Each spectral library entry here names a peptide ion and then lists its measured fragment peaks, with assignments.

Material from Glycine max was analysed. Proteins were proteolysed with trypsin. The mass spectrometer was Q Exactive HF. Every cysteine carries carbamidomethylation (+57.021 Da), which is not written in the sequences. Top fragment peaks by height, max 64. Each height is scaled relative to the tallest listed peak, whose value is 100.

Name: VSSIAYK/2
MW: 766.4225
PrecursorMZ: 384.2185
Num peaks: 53
55.055 4
56.051 1
60.045 8 immonium S
70.030 1
70.066 11
72.081 100 immonium V
74.061 4
84.045 5
84.081 22 immonium K-17
86.097 50 immonium L/I
87.056 4
88.040 4
101.071 3
102.055 4
110.072 15
120.081 7
129.102 20 y1-18
129.111 1
130.086 8 y1-17
131.118 3
133.061 1
136.075 14 immonium Y
141.066 1
141.102 2
143.118 4
147.113 14 y1
159.113 7 a2
173.128 15 internal-SI-28
175.119 12
181.097 1
183.113 1 internal-SI-18
187.108 6 b2
193.097 1
201.123 5 internal-SI
204.134 5
207.113 3
209.091 2
258.143 1
270.144 3 internal-SSI-18
272.159 4 internal-SIA
288.155 4 internal-SSI
288.202 1
290.146 1
310.175 9 y2
322.186 1
340.141 1
355.699 1
359.191 4 internal-SSIA
381.211 6 y3
527.316 1
568.273 1
581.326 2 y5
668.360 4 y6
How sure: fairly confident

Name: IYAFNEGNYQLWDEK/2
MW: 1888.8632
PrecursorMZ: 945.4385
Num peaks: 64
130.086 5 y1-17
136.076 57 immonium Y
138.055 15
147.113 10 y1
159.091 7 immonium W
168.066 7
175.119 8
185.092 5
191.118 10 internal-AF-28
204.087 16
207.113 11 internal-YA-28
219.112 6 internal-AF
235.108 13 internal-YA
244.093 9 internal-NE
249.160 79 a2
250.120 6
258.145 17 y2-18
262.118 11 internal-FN
268.129 12
276.155 22 y2
277.155 79 b2
286.139 8
292.129 6 internal-YQ
301.115 4 internal-NEG
329.149 5
333.153 5 internal-AFN
348.192 37 b3
381.214 5
391.183 30 y3
399.224 5
416.252 4
431.156 5 internal-WDE
467.268 4
527.284 10
559.253 5 y4-18
577.262 43 y4
587.340 9
592.281 5 b5-17
597.307 4
690.346 27 y5
721.325 8 b6-17
792.426 7
793.428 8
800.398 4 y6-18
801.379 8 y6-17
802.362 4
818.407 11 y6
820.398 9
868.511 5
961.414 8
981.470 12 y7
1034.534 4
1095.512 6 y8
1131.578 100
1152.531 26 y9
1242.611 8
1259.635 25
1263.566 4 y10-18
1281.573 11 y10
1372.723 13
1395.621 17 y11
1473.755 5
1542.685 8 y12
1613.719 14 y13
How sure: confident

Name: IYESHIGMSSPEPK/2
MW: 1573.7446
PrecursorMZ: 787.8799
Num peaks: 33
110.071 10 immonium H
126.054 3
129.102 23 y1-18
130.086 5 y1-17
136.075 26 immonium Y
138.055 4
147.112 17 y1
175.118 5
189.086 4
200.103 5
223.155 5
225.098 7 internal-SH
226.155 23 y2-18
244.166 100 y2
249.159 31 a2
263.138 8
277.155 19 b2
338.182 7 internal-SHI
354.142 7 internal-ESH
470.260 9 y4
541.769 6 y10^2
602.293 32 a5
612.280 23 b5-18
630.294 28 b5
644.327 7 y6
669.326 19
732.346 7
743.376 20 b6
789.487 8
832.390 53 y8
931.452 39 b8
945.476 9 y9
1331.581 9 b12
How sure: confident

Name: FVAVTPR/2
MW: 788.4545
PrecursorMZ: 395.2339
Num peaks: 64
55.055 3
70.066 12 immonium P
72.081 84 immonium V
74.061 5 immonium T
84.045 3
84.081 9
86.097 69
102.055 2
104.053 1
110.071 4
112.087 1 immonium R-17
115.087 1
120.081 100 immonium F
129.102 11
130.086 4
131.081 2
136.076 9
143.118 6 internal-VA-28
147.113 10
157.097 3
157.133 6
158.092 3 y1-17
171.112 7 internal-VA
173.128 1 internal-VT-28
175.118 13 y1
183.112 1 internal-VT-18
185.128 3
185.164 23
191.117 1
199.180 4
201.123 3 internal-VT
203.066 1
213.159 5
217.137 1
219.149 62 a2
230.152 1
244.166 3
247.144 12 b2
254.150 3
255.145 18 y2-17
259.139 3
260.196 4
262.149 2
272.174 8 y2
276.166 3
312.165 2
318.180 1 b3
329.193 3
347.227 3
356.193 5 y3-17
373.219 8 y3
412.218 3
428.258 2
446.271 4
460.310 2
472.283 8 y4
476.281 3
499.297 7
517.307 3
533.299 1
543.323 58 y5
577.329 17
642.395 5 y6
689.417 3
How sure: confident

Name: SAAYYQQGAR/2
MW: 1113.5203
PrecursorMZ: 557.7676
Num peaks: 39
84.045 18 immonium Q-17
84.081 25
86.097 54
87.055 4
92.359 4
101.071 7 immonium Q
102.056 7
110.072 38
115.087 3
120.081 15
129.102 31
130.085 10
131.081 16 a2
136.076 100 immonium Y
147.112 15
159.076 33 b2
161.090 4
169.097 4
173.093 6
175.118 22 y1
185.092 5
201.087 4
207.112 7
211.143 4
217.082 4
230.114 16 b3
235.144 65
248.161 12
263.139 20
303.177 6 y3
328.982 9
330.961 4
529.243 7
675.318 4
722.353 25 y6
753.318 13
852.390 21
885.411 7 y7
956.446 5 y8
How sure: confident

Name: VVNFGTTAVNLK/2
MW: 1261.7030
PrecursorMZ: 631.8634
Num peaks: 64
88.040 11
101.071 11
102.055 13
110.072 9
118.087 17
120.081 33 immonium F
127.087 9
129.102 25 y1-18
130.065 16
130.086 17 y1-17
133.043 14
136.076 98
141.102 23
143.118 38
147.113 32 y1
157.133 22
159.077 9
159.092 18
159.113 15
169.097 97
171.113 26
171.149 100 a2
173.128 9
175.119 17
185.129 23
199.108 23
199.144 50 b2
199.180 22
205.118 22
214.119 16
215.139 38
221.128 9
227.102 35
227.174 11
234.123 30
240.134 10
243.134 16
249.160 60
258.144 10
260.196 12 y2
262.117 14
268.165 25
277.157 10
298.140 16
313.187 31 b3
373.205 25 internal-TTAV
374.243 24 y3
459.247 23
473.308 9 y4
544.343 9 y5
588.784 9
645.397 13 y6
730.360 20
753.392 69
791.396 13
803.463 38 y8
852.470 13
874.425 9
950.529 16 y9
977.471 9
987.499 53
1020.550 15
1064.574 18 y10
1065.554 9
How sure: fairly confident